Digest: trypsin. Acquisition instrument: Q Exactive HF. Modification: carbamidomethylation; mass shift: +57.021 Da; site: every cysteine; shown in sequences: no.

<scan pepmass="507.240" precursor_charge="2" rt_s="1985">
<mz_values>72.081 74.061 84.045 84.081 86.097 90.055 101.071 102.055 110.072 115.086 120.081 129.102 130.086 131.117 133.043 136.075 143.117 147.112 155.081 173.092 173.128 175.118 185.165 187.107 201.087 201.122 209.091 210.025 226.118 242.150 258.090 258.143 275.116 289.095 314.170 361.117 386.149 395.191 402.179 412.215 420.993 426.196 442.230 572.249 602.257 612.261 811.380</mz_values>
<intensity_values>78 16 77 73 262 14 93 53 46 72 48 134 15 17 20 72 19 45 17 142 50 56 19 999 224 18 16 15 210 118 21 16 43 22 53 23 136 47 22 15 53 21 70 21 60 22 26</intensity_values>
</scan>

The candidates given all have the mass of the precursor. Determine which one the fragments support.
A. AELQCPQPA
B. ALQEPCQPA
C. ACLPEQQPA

A
Matched b and y ions per candidate: 8 for A, 4 for B and 2 for C.

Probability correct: 99%
Interpreted peaks: immonium E-H2O (84.045) | immonium L/I (86.097) | y1 (90.055) | immonium Q (101.071) | immonium E (102.055) | immonium C(cam) (133.043) | a2 (173.092) | y2 (187.107) | b2 (201.087) | internal-PQ (226.118) | internal-LQ (242.150) | internal-CP (258.090) | internal-QC (289.095) | b3 (314.170) | internal-QCP (386.149) | y4-NH3 (395.191) | internal-LQC (402.179) | y4 (412.215) | b4 (442.230) | y5 (572.249) | b5 (602.257)